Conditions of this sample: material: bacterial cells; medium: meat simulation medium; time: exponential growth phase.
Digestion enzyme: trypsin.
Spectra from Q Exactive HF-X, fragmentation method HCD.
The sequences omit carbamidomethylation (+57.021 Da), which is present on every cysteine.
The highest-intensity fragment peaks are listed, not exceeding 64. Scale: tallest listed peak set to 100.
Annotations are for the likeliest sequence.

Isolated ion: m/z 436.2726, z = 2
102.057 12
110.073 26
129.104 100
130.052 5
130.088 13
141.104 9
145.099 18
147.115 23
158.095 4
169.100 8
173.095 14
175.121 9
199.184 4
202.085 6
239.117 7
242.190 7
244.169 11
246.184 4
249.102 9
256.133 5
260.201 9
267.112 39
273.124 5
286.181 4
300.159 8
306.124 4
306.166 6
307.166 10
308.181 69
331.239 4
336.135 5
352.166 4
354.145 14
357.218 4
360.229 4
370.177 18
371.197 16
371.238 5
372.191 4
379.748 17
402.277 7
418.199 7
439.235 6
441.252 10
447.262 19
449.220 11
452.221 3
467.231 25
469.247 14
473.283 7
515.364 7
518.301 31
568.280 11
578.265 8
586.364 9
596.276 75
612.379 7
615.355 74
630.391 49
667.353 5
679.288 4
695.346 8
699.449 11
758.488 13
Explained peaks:
147.115 → y1
244.169 → y2
473.283 → y4
586.364 → y5
699.449 → y6
173.095 → b2
286.181 → b3
129.104 → y1-H2O
130.088 → y1-NH3
145.099 → a2
ID: TALITQPK
Match confidence: 90%
Modifications: none; Monoisotopic mass: 870.5175 Da; Explained intensity: 22%; Backbone bonds with an ion: 5 of 7; Order taken from the database: T1-A2, T5-Q6
Further peaks fit a co-eluting peptide: HESLEVPASNVK/3 at m/z 437.24, with y2 246.184, b2 267.112, b3 354.145, y3 360.229, y4 447.262, b4 467.231, y5 518.301, b5 596.276, y6 615.355, b6 695.346